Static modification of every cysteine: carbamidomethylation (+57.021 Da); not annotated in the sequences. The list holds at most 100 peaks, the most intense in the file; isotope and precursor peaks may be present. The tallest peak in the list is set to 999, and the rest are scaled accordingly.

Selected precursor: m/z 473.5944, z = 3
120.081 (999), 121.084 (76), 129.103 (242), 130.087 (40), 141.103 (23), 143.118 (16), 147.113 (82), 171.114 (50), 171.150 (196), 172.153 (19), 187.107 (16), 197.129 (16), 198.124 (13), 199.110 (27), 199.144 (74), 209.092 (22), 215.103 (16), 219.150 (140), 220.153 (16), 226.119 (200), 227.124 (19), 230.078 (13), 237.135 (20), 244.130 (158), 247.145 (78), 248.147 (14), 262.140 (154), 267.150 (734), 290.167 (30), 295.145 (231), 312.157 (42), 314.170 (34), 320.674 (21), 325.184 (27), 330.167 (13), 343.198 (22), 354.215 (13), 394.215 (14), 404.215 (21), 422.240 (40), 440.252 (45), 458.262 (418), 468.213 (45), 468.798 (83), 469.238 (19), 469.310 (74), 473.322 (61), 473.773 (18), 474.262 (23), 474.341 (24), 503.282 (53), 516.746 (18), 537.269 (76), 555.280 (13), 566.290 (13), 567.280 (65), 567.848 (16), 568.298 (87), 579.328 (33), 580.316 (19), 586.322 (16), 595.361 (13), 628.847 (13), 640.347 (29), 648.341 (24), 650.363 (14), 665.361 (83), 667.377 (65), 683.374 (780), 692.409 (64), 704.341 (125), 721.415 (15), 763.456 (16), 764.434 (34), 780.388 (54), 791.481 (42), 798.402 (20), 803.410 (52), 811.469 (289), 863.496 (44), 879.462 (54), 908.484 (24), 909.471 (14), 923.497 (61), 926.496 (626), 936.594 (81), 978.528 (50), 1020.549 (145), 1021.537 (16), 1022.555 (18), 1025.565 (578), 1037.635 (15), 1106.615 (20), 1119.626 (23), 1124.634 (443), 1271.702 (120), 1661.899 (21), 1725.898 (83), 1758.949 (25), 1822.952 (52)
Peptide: FFVVDKPQPVDK 99%
Mods: none
Formula: C68H103N15O18
Precursor mass error: +0.6 ppm
Share of listed intensity explained: 77%
Cleavages seen: 10 of 11
From protein: Glyoxalase domain-containing protein 4 (LOC113491685, A0A7E5V8F7)
Residues: 124-135
Protein's organism: Trichoplusia ni
Measured neutral mass: 1417.761 Da
Residues the ladder does not order: P9-V10
Fragment matches:
120.081	immonium F
121.084	immonium F iso1
129.103	y1-H2O
130.087	y1-NH3
147.113	y1
171.150	internal VV-CO
172.153	internal VV-CO iso1
187.107	internal VD-CO
197.129	internal PV
198.124	internal PQ-CO
199.144	internal VV
215.103	internal VD
219.150	internal FV-CO
220.153	internal FV-CO iso1
226.119	internal PQ
227.124	internal PQ iso1
244.130	y2-H2O
247.145	internal FV
248.147	internal FV iso1
262.140	y2
267.150	a2
295.145	b2
312.157	internal PVD
314.170	internal VVD
343.198	y3-H2O
354.215	internal KPQ
394.215	b3
422.240	internal PQPV
440.252	y4-H2O
458.262	y4
469.238	internal DKPQ
537.269	internal PQPVD
579.328	b10++
586.322	y5
665.361	y6-H2O
683.374	y6
811.469	y7
908.484	y8-H2O
909.471	y8-NH3
926.496	y8
1025.565	y9
1106.615	y10-H2O
1124.634	y10
1271.702	y11

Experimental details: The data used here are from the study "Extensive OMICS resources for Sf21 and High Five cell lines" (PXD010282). Species listed for the study: Spodoptera frugiperda and Trichoplusia ni. Sample conditions: strain: High Five; material: cells; extract: tryptic peptides, high pH reversed-phase prefractionated; method: MaxQuant Andromeda peak list, HCD FTMS. Digestion: trypsin. Peaks come from MaxQuant's processed lists, in which most multiply charged fragments are given as 1+.